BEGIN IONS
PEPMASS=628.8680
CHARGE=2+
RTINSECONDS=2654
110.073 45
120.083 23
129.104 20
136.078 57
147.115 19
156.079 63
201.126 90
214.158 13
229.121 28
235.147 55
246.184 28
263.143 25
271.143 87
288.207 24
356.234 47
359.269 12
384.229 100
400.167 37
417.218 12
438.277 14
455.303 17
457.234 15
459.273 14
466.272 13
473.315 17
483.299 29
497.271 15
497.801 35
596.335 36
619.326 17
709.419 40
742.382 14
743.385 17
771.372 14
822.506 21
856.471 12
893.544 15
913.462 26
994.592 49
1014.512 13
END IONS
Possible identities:
1. YVTAILHNIGR: 99%
Modifications: none
Elemental formula: C57H93N17O15
Matched intensity: 33%
Cleavages seen: 6 of 10
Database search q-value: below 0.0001
Residues the ladder does not order: Y1-V2, N8-R11
Assigned peaks: 136.08 (Imm-Y), 235.15 (a2), 994.59 (y9), 110.07 (Imm-H), 709.42 (y6), 596.34 (y5), 497.80 (y9^2), 263.14 (b2), 822.51 (y7), 893.54 (y8), 459.27 (y4), 417.22 (b4-H2O)

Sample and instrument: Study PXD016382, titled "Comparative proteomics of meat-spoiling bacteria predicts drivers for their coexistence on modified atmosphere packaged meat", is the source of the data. Recorded for this sample: material: bacterial cells; medium: meat simulation medium; time: exponential growth phase. enzyme=trypsin. Peptides were fragmented with HCD and the spectra were recorded on Q Exactive HF-X.